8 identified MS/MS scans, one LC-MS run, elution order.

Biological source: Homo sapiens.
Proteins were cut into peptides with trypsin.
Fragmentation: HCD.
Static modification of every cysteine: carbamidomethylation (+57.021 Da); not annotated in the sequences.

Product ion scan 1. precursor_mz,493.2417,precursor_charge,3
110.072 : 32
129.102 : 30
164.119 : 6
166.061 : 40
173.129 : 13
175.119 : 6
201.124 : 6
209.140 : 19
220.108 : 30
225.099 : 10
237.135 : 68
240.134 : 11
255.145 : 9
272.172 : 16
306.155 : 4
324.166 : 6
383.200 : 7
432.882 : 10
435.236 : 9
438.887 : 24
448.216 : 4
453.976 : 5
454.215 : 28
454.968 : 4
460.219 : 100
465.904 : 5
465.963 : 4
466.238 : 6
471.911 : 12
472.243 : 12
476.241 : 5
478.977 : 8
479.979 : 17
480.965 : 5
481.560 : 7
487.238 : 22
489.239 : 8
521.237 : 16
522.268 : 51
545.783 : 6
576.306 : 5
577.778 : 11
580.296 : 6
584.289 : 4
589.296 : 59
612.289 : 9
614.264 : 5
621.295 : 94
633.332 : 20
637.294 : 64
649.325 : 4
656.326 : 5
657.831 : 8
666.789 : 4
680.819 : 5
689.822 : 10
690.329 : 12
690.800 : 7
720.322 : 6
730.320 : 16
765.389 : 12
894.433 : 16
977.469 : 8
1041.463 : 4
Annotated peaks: 110.07 Imm-H; 173.13 int. SL-CO; 175.12 y1; 201.12 int. SL; 209.14 a2; 225.10 int. HS; 237.14 b2; 255.15 y2-NH3; 272.17 y2; 306.16 b3-H2O; 324.17 b3; 383.20 y6++; 435.24 y3; 460.22 y11+++; 471.91 p-CH4SO+++; 472.24 p-CH4SO+++ iso1; 487.24 p-H2O+++; 489.24 y8-CH4SO++; 521.24 y8++; 522.27 y4; 545.78 y9-CH4SO++; 577.78 y9++; 584.29 b5; 589.30 y10-CH4SO++; 612.29 y10-H2O++; 621.30 y10++; 637.29 y5; 680.82 y11-H2O++; 689.82 y11++; 690.33 y11++ iso1; 765.39 y6; 894.43 y7; 977.47 y8-CH4SO; 1041.46 y8
Likeliest peptide: VHSLM(+15.99)EKDSYPR
Conf.: near certain, 99%

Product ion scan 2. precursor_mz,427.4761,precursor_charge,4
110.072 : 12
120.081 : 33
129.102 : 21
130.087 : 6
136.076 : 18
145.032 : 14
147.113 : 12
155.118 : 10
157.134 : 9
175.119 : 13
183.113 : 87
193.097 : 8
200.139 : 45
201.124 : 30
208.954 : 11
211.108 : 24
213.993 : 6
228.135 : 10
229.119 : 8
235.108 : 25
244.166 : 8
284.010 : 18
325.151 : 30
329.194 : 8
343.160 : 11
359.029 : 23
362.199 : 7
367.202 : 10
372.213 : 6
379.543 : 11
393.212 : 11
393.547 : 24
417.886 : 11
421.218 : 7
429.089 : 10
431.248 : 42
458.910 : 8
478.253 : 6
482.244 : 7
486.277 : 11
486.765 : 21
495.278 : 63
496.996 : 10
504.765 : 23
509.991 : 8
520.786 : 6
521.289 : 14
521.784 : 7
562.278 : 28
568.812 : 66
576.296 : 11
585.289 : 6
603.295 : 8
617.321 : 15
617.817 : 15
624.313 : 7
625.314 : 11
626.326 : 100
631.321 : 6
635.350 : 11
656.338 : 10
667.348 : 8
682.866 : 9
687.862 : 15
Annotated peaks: 120.08 Imm-F; 129.10 y1-H2O; 130.09 y1-NH3; 147.11 y1; 200.14 int. NI-CO; 201.12 a2; 211.11 b2-H2O; 228.14 int. NI; 229.12 b2; 325.15 b3-H2O; 329.19 int. ATR; 343.16 b3; 372.21 y6-NH3++; 379.54 y9+++; 417.89 y10+++; 431.25 y7++; 486.28 y8-H2O++; 486.77 y8-NH3++; 495.28 y8++; 568.81 y9++; 617.32 y10-H2O++; 617.82 y10-NH3++; 626.33 y10++; 682.87 y11++
Likeliest peptide: EVNIDFQTREATRK
Conf.: near certain, 99%

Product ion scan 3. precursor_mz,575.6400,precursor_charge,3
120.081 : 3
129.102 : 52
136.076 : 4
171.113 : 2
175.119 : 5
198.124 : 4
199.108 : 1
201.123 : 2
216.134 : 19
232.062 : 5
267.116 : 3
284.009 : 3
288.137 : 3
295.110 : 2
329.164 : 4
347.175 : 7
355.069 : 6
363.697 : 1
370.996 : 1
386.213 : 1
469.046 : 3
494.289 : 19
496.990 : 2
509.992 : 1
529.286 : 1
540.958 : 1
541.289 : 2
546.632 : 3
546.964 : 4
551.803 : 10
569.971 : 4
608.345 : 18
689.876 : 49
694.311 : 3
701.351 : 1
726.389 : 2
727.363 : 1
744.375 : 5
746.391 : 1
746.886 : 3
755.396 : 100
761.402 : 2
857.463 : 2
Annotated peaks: 136.08 Imm-Y; 175.12 y1; 198.12 b2-H2O; 199.11 b2-NH3; 201.12 int. LS; 216.13 b2; 267.12 int. MY-CO; 295.11 int. MY; 329.16 b3-H2O; 347.18 b3; 494.29 y8++; 529.29 y4-NH3; 546.63 y13+++; 546.96 y13+++ iso1; 551.80 y9++; 569.97 p-NH3+++; 608.35 y10++; 689.88 y11++; 744.38 y6-NH3; 746.39 y12-H2O++; 746.89 y12-NH3++; 755.40 y12++; 761.40 y6; 857.46 y7-NH3
Likeliest peptide: SKMYLDLLSQSQRR
Conf.: near certain, 99%

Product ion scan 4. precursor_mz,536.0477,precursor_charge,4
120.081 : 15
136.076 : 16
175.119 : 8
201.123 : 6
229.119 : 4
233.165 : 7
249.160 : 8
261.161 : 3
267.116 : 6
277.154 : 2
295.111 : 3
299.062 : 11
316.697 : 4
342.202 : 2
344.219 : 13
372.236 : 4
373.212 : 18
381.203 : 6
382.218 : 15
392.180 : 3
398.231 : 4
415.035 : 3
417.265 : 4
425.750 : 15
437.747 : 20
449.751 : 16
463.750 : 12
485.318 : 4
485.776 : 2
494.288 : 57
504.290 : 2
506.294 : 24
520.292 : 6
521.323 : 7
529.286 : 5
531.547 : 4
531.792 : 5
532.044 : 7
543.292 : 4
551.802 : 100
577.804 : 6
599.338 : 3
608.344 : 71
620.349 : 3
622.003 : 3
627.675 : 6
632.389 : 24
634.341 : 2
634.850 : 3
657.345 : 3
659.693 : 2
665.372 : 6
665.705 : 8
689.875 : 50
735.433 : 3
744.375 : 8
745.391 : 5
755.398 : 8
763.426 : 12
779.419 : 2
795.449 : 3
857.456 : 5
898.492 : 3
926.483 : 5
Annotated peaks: 120.08 Imm-F; 136.08 Imm-Y; 175.12 y1; 201.12 int. LS; 229.12 int. LD; 233.17 a2; 249.16 int. YL-CO; 261.16 b2; 267.12 int. MY-CO; 277.15 int. YL; 295.11 int. MY; 316.70 b5++; 342.20 int. LDL; 372.24 int. RSK; 373.21 b6-H2O++; 381.20 y6++; 382.22 b6++; 392.18 int. YLD; 417.27 b3; 437.75 y7++; 463.75 b7++; 485.32 int. LRSK; 485.78 y8-NH3++; 494.29 y8++; 504.29 b4; 520.29 b8++; 529.29 y4-NH3; 531.55 p-H2O++++; 531.79 p-NH3++++; 532.04 p-NH3++++ iso1; 543.29 y9-NH3++; 551.80 y9++; 577.80 b9++; 599.34 y10-H2O++; 608.34 y10++; 627.68 y15+++; 632.39 b5; 634.34 b10++; 657.35 y5-NH3; 665.37 y16+++; 665.71 y16+++ iso1; 689.88 y11++; 735.43 a6; 744.38 y6-NH3; 755.40 y12++; 763.43 b6; 857.46 y7-NH3; 898.49 a7; 926.48 b7
Likeliest peptide: FLRSKMYLDLLSQSQRR
Conf.: near certain, 99%

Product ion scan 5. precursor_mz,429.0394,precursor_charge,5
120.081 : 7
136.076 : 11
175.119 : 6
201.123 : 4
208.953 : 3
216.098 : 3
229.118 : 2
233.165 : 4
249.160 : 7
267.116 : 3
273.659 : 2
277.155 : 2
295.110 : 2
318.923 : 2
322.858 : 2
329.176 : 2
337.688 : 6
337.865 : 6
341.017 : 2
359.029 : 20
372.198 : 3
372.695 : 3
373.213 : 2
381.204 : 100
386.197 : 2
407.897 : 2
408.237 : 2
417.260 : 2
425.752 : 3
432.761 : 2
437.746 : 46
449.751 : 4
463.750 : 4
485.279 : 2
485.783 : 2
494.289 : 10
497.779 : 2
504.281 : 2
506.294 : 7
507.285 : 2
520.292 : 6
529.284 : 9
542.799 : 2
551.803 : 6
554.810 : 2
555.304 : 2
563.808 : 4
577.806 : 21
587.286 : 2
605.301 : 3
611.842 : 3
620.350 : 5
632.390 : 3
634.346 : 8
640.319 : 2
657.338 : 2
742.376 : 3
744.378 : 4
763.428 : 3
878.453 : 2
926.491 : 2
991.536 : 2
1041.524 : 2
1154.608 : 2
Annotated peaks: 120.08 Imm-F; 136.08 Imm-Y; 175.12 y1; 201.12 int. LS; 216.10 int. SQ; 229.12 int. LD; 233.17 a2; 249.16 int. YL-CO; 267.12 int. MY-CO; 273.66 y4++; 277.16 int. YL; 295.11 int. MY; 329.18 y5-NH3++; 337.69 y5++; 372.20 y6-H2O++; 372.70 y6-NH3++; 373.21 b6-H2O++; 381.20 y6++; 417.26 b3; 437.75 y7++; 463.75 b7++; 485.28 y8-H2O++; 485.78 y8-H2O++ iso1; 494.29 y8++; 520.29 b8++; 529.28 y4-NH3; 542.80 y9-H2O++; 551.80 y9++; 577.81 b9++; 632.39 b5; 634.35 b10++; 657.34 y5-NH3; 744.38 y6-NH3; 763.43 b6; 926.49 b7; 1154.61 b9
Likeliest peptide: FLRSKMYLDLLSQSQRR
Conf.: near certain, 99%

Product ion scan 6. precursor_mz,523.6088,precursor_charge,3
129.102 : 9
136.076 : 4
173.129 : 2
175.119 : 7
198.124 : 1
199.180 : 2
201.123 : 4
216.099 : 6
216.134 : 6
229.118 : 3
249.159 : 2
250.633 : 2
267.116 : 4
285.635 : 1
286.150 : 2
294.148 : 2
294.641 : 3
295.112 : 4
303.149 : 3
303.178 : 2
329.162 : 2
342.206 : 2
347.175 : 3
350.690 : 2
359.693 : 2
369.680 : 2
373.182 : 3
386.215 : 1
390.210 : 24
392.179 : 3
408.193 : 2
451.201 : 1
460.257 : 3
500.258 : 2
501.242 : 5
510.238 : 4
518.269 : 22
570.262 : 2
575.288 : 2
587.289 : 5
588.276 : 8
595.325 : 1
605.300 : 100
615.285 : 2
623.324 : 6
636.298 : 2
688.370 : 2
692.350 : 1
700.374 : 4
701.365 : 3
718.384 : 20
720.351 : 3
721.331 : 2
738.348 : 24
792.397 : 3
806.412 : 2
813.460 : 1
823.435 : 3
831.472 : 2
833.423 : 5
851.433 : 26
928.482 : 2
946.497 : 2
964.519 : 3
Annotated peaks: 136.08 Imm-Y; 173.13 int. LS-CO; 175.12 y1; 198.12 b2-H2O; 201.12 int. LS; 216.10 int. SQ; 216.13 b2; 229.12 int. LD; 250.63 y4-H2O++; 267.12 int. MY-CO; 286.15 y2-NH3; 294.15 y5-H2O++; 294.64 y5-NH3++; 295.11 int. MY; 303.18 y2; 329.16 b3-H2O; 347.18 b3; 350.69 y6-H2O++; 359.69 y6++; 369.68 b6++; 373.18 y3-NH3; 390.21 y3; 392.18 int. YLD; 408.19 int. MYL; 500.26 y4-H2O; 501.24 y4-NH3; 510.24 b4; 518.27 y4; 587.29 y5-H2O; 588.28 y5-NH3; 595.33 a5; 605.30 y5; 623.32 b5; 700.37 y6-H2O; 701.37 y6-NH3; 718.38 y6; 721.33 b6-NH3; 738.35 b6; 813.46 y7-H2O; 823.44 a7; 831.47 y7; 833.42 b7-H2O; 851.43 b7; 928.48 y8-H2O; 946.50 y8; 964.52 b8
Likeliest peptide: SKMYLDLLSQSQR
Conf.: near certain, 98%

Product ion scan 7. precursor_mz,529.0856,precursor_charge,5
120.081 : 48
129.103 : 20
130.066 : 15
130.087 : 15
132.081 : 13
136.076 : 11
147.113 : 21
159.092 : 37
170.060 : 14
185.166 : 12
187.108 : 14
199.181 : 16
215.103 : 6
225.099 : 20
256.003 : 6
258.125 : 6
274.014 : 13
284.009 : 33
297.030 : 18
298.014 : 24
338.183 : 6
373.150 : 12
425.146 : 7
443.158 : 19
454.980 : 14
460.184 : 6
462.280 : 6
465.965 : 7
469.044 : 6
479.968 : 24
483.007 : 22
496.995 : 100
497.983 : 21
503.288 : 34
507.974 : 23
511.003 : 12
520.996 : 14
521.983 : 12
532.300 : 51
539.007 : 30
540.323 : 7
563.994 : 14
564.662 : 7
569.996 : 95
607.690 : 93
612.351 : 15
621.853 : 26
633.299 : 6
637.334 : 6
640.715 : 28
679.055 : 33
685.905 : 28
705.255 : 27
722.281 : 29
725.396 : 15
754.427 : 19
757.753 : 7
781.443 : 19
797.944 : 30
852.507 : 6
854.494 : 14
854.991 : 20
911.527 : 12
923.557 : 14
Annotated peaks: 120.08 Imm-F; 129.10 y1-H2O; 130.09 y1-NH3; 136.08 Imm-Y; 147.11 y1; 159.09 Imm-W; 187.11 int. DV-CO; 215.10 int. DV; 225.10 int. SH; 258.13 b2; 338.18 int. LSH; 373.15 b3; 460.18 b4; 462.28 y8++; 503.29 y13+++; 532.30 y14+++; 540.32 y10++; 570.00 y15+++; 607.69 y16+++; 621.85 y11++; 640.72 y17+++; 679.06 y18+++; 685.91 y12++; 722.28 b6; 754.43 y13++; 797.94 y14++; 852.51 y7; 854.49 y15++; 854.99 y15++ iso1; 923.56 y8
Likeliest peptide: WADSFDVLLSHKYGVAAFRAFLK
Conf.: near certain, 99%

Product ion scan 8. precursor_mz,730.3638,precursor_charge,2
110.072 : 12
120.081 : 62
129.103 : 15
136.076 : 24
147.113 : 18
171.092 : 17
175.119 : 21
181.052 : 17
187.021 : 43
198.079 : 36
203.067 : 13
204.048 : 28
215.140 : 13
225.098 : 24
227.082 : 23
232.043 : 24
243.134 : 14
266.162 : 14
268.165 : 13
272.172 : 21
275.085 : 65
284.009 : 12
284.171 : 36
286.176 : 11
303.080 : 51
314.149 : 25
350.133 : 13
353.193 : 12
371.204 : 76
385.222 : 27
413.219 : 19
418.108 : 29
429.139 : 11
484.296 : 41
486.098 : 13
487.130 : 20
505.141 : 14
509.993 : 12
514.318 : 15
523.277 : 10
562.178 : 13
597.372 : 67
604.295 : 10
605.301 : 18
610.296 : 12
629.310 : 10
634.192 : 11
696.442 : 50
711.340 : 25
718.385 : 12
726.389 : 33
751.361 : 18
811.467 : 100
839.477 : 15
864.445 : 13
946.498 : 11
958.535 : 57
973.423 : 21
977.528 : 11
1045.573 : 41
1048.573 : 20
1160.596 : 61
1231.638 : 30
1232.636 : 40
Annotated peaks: 110.07 Imm-H; 120.08 Imm-F; 129.10 y1-H2O; 147.11 y1; 203.07 int. DS; 225.10 int. SH; 266.16 y2-H2O; 284.17 y2; 350.13 int. DSF; 353.19 y3-H2O; 371.20 y3; 597.37 y5; 696.44 y6; 811.47 y7; 958.54 y8; 1045.57 y9; 1160.60 y10; 1231.64 y11; 1232.64 y11 iso1
Likeliest peptide: (+42.01)-WADSFDVLLSHK
Conf.: near certain, 99%